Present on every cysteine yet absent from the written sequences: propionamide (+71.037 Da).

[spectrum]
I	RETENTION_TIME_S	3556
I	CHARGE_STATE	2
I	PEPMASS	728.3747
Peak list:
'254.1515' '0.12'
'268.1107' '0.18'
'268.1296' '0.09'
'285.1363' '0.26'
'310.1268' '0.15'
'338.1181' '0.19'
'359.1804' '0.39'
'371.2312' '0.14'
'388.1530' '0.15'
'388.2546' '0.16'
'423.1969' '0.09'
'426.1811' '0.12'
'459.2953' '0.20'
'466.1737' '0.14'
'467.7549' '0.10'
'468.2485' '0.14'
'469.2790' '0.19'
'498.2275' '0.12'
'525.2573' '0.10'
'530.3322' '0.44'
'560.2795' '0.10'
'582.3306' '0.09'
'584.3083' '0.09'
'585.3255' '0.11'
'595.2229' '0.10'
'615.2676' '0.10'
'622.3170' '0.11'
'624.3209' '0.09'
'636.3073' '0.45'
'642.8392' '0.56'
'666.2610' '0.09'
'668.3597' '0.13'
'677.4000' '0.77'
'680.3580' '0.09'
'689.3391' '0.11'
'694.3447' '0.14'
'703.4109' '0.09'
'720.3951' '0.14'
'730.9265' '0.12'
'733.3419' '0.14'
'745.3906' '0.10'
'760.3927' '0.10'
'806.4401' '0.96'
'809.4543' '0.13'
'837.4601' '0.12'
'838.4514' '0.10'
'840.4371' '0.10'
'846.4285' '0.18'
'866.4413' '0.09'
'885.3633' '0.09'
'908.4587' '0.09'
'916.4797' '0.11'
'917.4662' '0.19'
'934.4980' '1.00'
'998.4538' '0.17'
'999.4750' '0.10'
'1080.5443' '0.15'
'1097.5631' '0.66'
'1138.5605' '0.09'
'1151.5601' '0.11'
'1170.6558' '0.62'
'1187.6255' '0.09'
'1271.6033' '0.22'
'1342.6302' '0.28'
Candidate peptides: {"IACYQEFAAQLK": "near certain"}
Modified residues: only the fixed ones | Formula: C66H102N16O19S | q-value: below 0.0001 | From protein: Phosphatidylinositol 3,4,5-trisphosphate-dependent Rac exchanger 1 protein (PREX1, Q8TCU6) | Protein positions: 934-945 | Organism: Homo sapiens | Precursor neutral mass: 1454.735 Da | Residues the ladder does not order: Q10-K12
Fragment annotation: {"int(CY)": 338.1181, "b(3)": 359.1804, "y(3)-NH3": 371.2312, "y(3)": 388.2546, "y(4)": 459.2953, "int(CYQ)": 466.1737, "y(8)^2": 467.7549, "y(5)": 530.3322, "y(10)^2": 636.3073, "y(6)": 677.4000, "y(7)": 806.4401, "y(8)-H2O": 916.4797, "y(8)-NH3": 917.4662, "y(8)": 934.4980, "y(9)-NH3": 1080.5443, "y(9)": 1097.5631, "y(10)": 1271.6033, "y(11)": 1342.6302}

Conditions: Taxon: Homo sapiens. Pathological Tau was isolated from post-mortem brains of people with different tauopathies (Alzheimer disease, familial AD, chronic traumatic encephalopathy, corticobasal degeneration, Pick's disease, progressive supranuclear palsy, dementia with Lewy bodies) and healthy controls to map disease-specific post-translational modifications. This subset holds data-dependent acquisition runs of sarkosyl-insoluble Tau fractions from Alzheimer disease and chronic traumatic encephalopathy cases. Recorded for this sample: material: cerebral cortex; clinical group: chronic traumatic encephalopathy; extract: sarkosyl-insoluble fraction. Enzyme used for proteolysis: trypsin. Measured on timsTOF Pro.